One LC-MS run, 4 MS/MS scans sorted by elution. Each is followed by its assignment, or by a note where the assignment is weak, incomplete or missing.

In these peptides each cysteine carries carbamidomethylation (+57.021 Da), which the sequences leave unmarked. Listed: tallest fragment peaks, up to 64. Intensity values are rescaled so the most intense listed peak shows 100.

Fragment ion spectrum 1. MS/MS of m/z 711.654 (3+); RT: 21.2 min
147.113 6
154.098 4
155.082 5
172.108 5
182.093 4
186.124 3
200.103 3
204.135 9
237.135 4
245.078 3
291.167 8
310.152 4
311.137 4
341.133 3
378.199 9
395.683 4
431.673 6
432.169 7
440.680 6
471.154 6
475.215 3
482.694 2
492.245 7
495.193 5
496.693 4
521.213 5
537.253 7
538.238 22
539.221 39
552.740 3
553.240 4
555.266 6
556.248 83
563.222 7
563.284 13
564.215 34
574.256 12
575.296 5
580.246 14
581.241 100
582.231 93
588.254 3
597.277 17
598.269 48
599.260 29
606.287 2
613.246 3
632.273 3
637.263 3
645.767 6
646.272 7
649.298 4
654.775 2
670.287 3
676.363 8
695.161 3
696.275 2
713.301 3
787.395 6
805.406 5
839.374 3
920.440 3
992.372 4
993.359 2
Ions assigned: 147.113 = y1+ +K | 204.135 = y2+ +G | 291.167 = y3+ +S | 378.199 = y4+ +S | 492.245 = y5+ +N | 563.284 = y6+ +A | 676.363 = y7+ +I | 805.406 = y8+ +E | 920.440 = y9+ +D | 186.124 = y2-H2O+ | 475.215 = y5-NH3+ | 787.395 = y8-H2O+ | 598.269 = b10-H2O++
Putative peptide: [Carbamyl]-QAQQ[Deamidated]ERDELADEIANSSGK (25%); else [Carbamyl]-QAQ[Deamidated]QERDELADEIANSSGK (25%); else [Carbamyl]-Q[Deamidated]AQQERDELADEIANSSGK (20%); else [Carbamyl]-QAQQERDELADEIANSSGK with an M+1 precursor (20%)
Taxon: Homo sapiens

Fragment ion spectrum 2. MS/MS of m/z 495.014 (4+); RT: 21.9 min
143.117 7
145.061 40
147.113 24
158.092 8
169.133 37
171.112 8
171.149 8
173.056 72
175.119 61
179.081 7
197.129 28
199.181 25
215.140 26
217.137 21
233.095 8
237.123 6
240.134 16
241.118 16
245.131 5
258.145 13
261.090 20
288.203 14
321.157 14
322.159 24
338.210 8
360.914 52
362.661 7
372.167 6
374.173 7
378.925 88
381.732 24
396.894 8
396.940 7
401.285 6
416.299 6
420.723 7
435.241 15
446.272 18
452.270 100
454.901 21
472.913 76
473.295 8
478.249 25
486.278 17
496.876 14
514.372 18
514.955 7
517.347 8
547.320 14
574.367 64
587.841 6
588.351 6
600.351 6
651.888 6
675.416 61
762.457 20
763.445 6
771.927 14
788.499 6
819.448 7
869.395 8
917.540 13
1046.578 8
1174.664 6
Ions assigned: 147.113 = y1+ +K | 416.299 = y3+ +LR | 517.347 = y4+ +T | 574.367 = y5+ +G | 675.416 = y6+ +T | 338.210 = y6++ | 788.499 = y7+ +I | 917.540 = y8+ +E | 1046.578 = y9+ +E | 1174.664 = y10+ +K | 587.841 = y10++ | 651.888 = y11++ +K | 173.056 = b1+ +[Carbamyl]-E | 771.927 = y13-H2O++ | 145.061 = a1+ | 258.145 = a2+ | 374.173 = internal LME
Putative peptide: [Carbamyl]-ELMEEKKEEITGTLRK (99%)
Calculated mass: 1976.0248 Da; Explained intensity: 28%; Taxon: Homo sapiens

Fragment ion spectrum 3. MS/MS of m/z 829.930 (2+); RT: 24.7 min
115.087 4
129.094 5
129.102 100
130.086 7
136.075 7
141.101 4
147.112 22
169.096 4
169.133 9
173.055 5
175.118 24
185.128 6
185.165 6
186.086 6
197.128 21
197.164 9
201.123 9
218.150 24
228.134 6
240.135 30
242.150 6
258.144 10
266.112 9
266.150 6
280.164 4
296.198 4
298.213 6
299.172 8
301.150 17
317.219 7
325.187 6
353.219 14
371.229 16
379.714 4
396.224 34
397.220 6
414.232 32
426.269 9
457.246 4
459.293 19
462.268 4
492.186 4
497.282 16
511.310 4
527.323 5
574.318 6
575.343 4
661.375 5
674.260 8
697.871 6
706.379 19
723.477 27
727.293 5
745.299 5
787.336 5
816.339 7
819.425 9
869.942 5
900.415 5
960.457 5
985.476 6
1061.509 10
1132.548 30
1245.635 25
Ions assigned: 147.112 = y1+ +K | 218.150 = y2+ +A | 317.219 = y3+ +V | 459.293 = y5+ +AA | 574.318 = y6+ +D | 960.457 = y9+ +EQE | 1061.509 = y10+ +T | 1132.548 = y11+ +A | 1245.635 = y12+ +L | 173.055 = b1+ +[Carbamyl]-E | 301.150 = b2+ +K | 414.232 = b3+ +L | 527.323 = b4+ +L | 129.102 = y1-H2O+ | 130.086 = y1-NH3+ | 201.123 = y2-NH3+ | 371.229 = y4-NH3+ | 396.224 = b3-H2O+ | 242.150 = internal AAV | 298.213 = internal LLA
Putative peptide: [Carbamyl]-EKLLATEQEDAAVAK (99%)
Calculated mass: 1657.8523 Da; Explained intensity: 51%; Taxon: Homo sapiens

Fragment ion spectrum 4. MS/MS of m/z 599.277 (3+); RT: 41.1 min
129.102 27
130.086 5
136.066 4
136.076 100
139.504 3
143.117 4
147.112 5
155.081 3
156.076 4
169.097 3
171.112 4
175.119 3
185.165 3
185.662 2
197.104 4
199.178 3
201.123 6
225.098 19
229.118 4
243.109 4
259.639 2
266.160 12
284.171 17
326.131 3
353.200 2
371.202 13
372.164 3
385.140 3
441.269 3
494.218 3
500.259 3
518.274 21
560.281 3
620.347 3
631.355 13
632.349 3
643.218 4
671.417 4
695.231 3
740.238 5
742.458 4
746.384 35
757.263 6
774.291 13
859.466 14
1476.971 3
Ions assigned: 147.112 = y1+ +K | 284.171 = y2+ +H | 371.202 = y3+ +S | 518.274 = y4+ +F | 259.639 = y4++ | 631.355 = y5+ +L | 746.384 = y6+ +D | 859.466 = y7+ +L | 774.291 = b6+ | 129.102 = y1-H2O+ | 130.086 = y1-NH3+ | 266.160 = y2-H2O+ | 500.259 = y4-H2O+ | 560.281 = y9-NH3++ | 643.218 = b5-NH3+ | 757.263 = b6-NH3+ | 197.104 = internal SH-CO | 201.123 = internal LD-CO | 225.098 = internal SH | 229.118 = internal LD | 372.164 = internal FSH | 136.076 = imm(Y)
Putative peptide: [Carbamyl]-KDDEENYLDLFSHK (99%)
Calculated mass: 1794.8061 Da; Explained intensity: 80%; Taxon: Homo sapiens

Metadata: The material is from Homo sapiens. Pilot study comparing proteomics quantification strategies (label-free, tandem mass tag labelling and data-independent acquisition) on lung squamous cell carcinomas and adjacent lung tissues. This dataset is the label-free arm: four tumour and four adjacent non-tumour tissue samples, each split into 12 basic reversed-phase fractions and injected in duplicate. Sample details: material: lung tissue; clinical group: lung squamous cell carcinoma tumor; method: label-free LC-MS/MS, Q Exactive, basic reversed-phase fractionation; fraction: bRPLC fraction 10. Proteins were subjected to digestion with trypsin. Peptides were fragmented with HCD.